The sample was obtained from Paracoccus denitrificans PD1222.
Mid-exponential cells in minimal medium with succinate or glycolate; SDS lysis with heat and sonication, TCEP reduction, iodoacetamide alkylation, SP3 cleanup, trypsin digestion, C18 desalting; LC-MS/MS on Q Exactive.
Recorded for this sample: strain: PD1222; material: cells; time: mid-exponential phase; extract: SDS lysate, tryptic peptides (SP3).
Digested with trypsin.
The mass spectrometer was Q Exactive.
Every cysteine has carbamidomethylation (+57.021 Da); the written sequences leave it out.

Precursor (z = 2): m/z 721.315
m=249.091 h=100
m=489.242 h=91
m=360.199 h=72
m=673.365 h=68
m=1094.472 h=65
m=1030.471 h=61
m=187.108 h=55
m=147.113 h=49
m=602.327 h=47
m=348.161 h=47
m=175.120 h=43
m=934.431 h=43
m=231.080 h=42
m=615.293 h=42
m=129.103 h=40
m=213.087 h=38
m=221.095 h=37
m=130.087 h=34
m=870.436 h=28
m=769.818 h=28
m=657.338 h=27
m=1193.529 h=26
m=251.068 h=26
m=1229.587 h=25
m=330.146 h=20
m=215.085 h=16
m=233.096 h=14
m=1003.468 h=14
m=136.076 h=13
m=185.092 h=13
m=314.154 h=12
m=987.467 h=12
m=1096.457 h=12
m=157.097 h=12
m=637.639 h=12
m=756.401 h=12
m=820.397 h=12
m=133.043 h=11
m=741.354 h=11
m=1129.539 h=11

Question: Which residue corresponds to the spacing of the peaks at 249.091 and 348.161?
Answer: Difference 99.070, in line with valine (V) (residue mass 99.068).

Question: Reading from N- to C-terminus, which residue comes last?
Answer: The residue is arginine (R).

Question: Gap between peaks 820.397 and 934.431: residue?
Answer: A difference of 114.034 is observed; it matches asparagine (N), residue mass 114.043.

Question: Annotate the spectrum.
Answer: 175.120 y1; 360.199 y4; 489.242 y5; 602.327 y6; 673.365 y7; 820.397 y8; 934.431 y9; 1094.472 y10; 1193.529 y11; 249.091 b2; 348.161 b3; 756.401 y8-CH4SO; 1030.471 y10-CH4SO; 1129.539 y11-CH4SO; 185.092 b2-CH4SO; 231.080 b2-H2O; 330.146 b3-H2O; 221.095 a2; 133.043 imm. C(cam)

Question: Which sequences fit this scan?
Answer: M[Oxidation]TVCNM[Oxidation]AIEGGAR
Certainty: near certain, 99%

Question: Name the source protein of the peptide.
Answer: 3-isopropylmalate dehydratase large subunit (leuC, A1B513), residues 226 to 238.

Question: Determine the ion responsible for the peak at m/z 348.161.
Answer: m/z 348.161 is assigned as b3, that is, the first 3 residues (MTV), charge 1+.

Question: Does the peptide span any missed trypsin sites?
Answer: None present.